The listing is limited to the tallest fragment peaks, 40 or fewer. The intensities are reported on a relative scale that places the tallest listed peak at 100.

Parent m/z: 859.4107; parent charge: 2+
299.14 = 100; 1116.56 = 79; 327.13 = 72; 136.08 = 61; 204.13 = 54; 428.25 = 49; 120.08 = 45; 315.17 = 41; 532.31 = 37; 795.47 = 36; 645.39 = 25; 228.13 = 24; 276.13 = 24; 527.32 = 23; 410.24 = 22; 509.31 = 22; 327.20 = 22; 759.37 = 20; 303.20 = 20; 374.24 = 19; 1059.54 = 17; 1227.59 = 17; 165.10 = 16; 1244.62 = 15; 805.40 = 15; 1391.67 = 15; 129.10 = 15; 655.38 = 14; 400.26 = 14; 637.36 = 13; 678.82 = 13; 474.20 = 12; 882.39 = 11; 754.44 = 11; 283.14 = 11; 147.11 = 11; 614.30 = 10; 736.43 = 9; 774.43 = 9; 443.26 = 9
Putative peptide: YYFQGGNNELGTAVGK (prob. 99%)
Monoisotopic mass: 1716.8107 Da | Precursor error: -2.3 ppm | Precursor neutral mass: 1716.807 Da | Peptide ends: one end was not made by the enzyme
Interpreted peaks: {"120.08": "imm(F)", "129.10": "y_1-H2O", "136.08": "imm(Y)", "147.11": "y_1", "204.13": "y_2", "228.13": "int AVG", "276.13": "int FQ", "299.14": "a_2", "303.20": "y_3", "327.13": "b_2", "374.24": "y_4", "474.20": "b_3", "532.31": "y_6", "614.30": "y_13-NH3++", "645.39": "y_7", "774.43": "y_8", "1059.54": "y_11", "1116.56": "y_12", "1227.59": "y_13-NH3", "1244.62": "y_13", "1391.67": "y_14"}

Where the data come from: The peptides come from proteins digested with trypsin. The technique used to fragment the peptides was HCD.